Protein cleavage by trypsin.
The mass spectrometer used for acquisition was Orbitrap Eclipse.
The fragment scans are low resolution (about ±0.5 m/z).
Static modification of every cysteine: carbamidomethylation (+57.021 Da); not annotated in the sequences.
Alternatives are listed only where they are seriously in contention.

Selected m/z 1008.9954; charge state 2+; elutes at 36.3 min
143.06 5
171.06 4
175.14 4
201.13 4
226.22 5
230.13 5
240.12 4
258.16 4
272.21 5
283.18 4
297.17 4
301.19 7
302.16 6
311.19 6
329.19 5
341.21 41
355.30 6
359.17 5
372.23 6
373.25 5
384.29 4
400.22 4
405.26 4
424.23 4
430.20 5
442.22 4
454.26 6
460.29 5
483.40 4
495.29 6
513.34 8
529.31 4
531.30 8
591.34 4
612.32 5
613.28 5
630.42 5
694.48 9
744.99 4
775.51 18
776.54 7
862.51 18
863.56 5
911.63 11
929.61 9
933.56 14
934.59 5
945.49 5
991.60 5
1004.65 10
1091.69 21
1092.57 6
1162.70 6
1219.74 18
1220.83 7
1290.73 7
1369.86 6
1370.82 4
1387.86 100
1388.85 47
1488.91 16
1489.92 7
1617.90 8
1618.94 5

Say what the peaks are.
y1 at 175.14, b3 at 258.16, b4 at 329.19, b5 at 400.22, y3 at 405.26, b6 at 529.31, y5 at 591.34, b7 at 630.42, y15++ at 694.48, y16++ at 744.99, y7 at 775.51, y7 isotope at 776.54, y8 at 862.51, y8 isotope at 863.56, y9 at 933.56, y9 isotope at 934.59, y10 at 1004.65, y11 at 1091.69, y11 isotope at 1092.57, y12 at 1162.70, y13 at 1219.74, y13 isotope at 1220.83, y14 at 1290.73, y15-H2O at 1369.86, y15 at 1387.86, y15 isotope at 1388.85, y16 at 1488.91, y16 isotope at 1489.92, y17 at 1617.90, y17 isotope at 1618.94

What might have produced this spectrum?
#1 AVSAAETPAGASAASPSSVTER	0.99

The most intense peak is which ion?
m/z 1387.86, ion y15, the last 15 residues (PAGASAASPSSVTER), charge 1+.

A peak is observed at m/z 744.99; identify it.
m/z 744.99 = y16++; the last 16 residues (TPAGASAASPSSVTER), charge 2+.